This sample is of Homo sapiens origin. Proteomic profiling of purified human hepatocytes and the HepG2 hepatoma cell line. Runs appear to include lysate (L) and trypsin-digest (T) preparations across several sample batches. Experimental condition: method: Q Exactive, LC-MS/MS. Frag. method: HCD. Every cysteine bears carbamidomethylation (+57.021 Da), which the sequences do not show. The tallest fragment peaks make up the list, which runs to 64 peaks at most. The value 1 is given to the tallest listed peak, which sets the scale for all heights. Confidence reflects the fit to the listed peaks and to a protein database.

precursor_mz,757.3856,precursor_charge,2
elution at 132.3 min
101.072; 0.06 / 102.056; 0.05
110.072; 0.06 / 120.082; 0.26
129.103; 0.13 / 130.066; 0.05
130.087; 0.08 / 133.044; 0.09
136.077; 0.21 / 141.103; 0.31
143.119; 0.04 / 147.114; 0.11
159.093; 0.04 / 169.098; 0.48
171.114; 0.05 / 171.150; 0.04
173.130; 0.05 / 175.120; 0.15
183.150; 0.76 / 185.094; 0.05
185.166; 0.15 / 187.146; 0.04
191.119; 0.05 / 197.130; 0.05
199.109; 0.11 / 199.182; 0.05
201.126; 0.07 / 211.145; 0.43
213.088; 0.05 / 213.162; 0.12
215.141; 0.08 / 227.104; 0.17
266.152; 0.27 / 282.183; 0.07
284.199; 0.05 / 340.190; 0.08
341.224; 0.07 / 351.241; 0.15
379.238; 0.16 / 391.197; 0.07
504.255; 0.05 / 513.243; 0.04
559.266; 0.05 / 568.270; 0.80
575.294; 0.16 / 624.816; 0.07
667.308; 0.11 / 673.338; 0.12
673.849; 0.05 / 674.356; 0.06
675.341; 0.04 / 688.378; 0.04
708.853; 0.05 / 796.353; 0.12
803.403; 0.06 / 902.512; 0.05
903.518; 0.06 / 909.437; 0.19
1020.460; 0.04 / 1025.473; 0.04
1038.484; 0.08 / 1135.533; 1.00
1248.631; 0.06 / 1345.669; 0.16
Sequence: PAPLPELEFESER
Conf.: very strong
Close rivals: none
Modified residues: none; Calculated monoisotopic mass: 1512.7460 Da; Bonds covered: 10 of 12; Observed mass: 1512.757 Da
Explained peaks:
ion	m/z
y9+	1135.533
y9++	568.270
internal-PL-CO	183.150
b2+	169.098
internal-PL	211.145
a2+	141.103
b3+	266.152
imm F	120.082
y7+	909.437
internal-PE	227.104
y11+	1345.669
b4+	379.238
y1+	175.120
a4+	351.241
y11++	673.338
y6+	796.353
internal-PE-CO	199.109
y5+	667.308
y8+	1038.484
internal-LPE	340.190
y10++	624.816
y3+	391.197
internal-APL	282.183
y10+	1248.631
imm E	102.056
y12++	708.853
y9-H2O++	559.266
y8-H2O+	1020.460